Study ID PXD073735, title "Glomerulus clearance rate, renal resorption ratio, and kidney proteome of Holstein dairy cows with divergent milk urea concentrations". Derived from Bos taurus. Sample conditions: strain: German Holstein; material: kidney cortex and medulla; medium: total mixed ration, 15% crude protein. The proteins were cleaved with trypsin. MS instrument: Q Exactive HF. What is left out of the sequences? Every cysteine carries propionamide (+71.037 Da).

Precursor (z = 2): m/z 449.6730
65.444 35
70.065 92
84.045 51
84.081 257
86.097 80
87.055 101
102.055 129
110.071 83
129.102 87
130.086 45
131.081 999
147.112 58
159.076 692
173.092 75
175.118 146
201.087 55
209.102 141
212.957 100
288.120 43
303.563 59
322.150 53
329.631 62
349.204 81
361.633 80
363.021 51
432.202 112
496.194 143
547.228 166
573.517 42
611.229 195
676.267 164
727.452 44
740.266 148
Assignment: SAEDCM[Oxidation]R, almost certain
Modifications: oxidation on M6
Molecular formula: C32H55N11O15S2
Calculated mass: 897.3321 Da
Precursor mass error: -0.7 ppm
Backbone bonds with an ion: 5 of 6
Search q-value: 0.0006
Neutral mass: 897.331 Da
Peak annotations: 84.045 is imm E-H2O | 102.055 is imm E | 131.081 is a2+ | 159.076 is b2+ | 173.092 is internal AE-CO | 175.118 is y1+ | 201.087 is internal AE | 288.120 is b3+ | 322.150 is y2+ | 361.633 is y5-H2O++ | 432.202 is y3-CH4SO+ | 496.194 is y3+ | 547.228 is y4-CH4SO+ | 611.229 is y4+ | 676.267 is y5-CH4SO+ | 740.266 is y5+